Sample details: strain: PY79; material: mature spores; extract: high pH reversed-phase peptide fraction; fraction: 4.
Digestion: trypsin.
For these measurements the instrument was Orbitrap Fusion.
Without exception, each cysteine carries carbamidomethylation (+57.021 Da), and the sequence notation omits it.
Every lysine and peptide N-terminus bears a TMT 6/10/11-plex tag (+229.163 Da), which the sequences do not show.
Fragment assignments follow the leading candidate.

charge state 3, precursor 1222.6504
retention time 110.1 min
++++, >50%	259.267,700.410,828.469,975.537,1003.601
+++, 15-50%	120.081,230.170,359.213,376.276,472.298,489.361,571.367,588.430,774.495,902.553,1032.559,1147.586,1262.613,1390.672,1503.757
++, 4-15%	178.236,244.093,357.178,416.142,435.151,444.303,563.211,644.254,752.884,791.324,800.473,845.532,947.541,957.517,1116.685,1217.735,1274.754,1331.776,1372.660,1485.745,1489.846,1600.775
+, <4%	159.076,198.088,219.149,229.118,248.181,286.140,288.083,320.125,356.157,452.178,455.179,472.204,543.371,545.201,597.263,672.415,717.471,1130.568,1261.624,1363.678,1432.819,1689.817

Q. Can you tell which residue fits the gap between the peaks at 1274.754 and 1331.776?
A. They sit 57.022 apart, and that matches glycine (G) (residue mass 57.021).

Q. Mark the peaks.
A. y1 376.28, y2 489.36, y3 588.43, y4 717.47, y5 774.50, y6 845.53, y7 902.55, y8 1003.60, y9 1116.69, y10 1217.74, y11 1274.75, y12 1331.78, y13 1432.82, y14 1489.85, b1 359.21, b2 472.30, b3 571.37, b4 700.41, b5 828.47, b6 975.54, b7 1032.56, b8 1147.59, b9 1262.61, b10 1390.67, b11 1503.76, b13 1689.82, b8-NH3 1130.57, b10-H2O 1372.66, b11-H2O 1485.75, b12-H2O 1600.78, a2 444.30, a3 543.37, a4 672.42, a5 800.47, a6 947.54, GT internal 159.08, VE internal 229.12, DQ internal 244.09, GEV internal 286.14, GDD internal 288.08, FGD internal 320.13, VEQ internal 357.18, GDDQ internal 416.14, FGDD internal 435.15, DDQL internal 472.20, imm F 120.08, whole tag 230.17

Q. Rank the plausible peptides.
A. EIVEQFGDDQLDAFVAGIGTGGTITGAGEVLK (0.99)

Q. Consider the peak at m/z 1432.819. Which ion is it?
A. The peak at m/z 1432.819 belongs to y13, i.e. the last 13 residues (TGGTITGAGEVLK), charge 1+.

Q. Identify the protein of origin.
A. Cysteine synthase (cysK, P37887), residues 161 to 192.

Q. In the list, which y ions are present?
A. y1, y2, y3, y4, y5, y6, y7, y8, y9, y10, y11, y12, y13 and y14.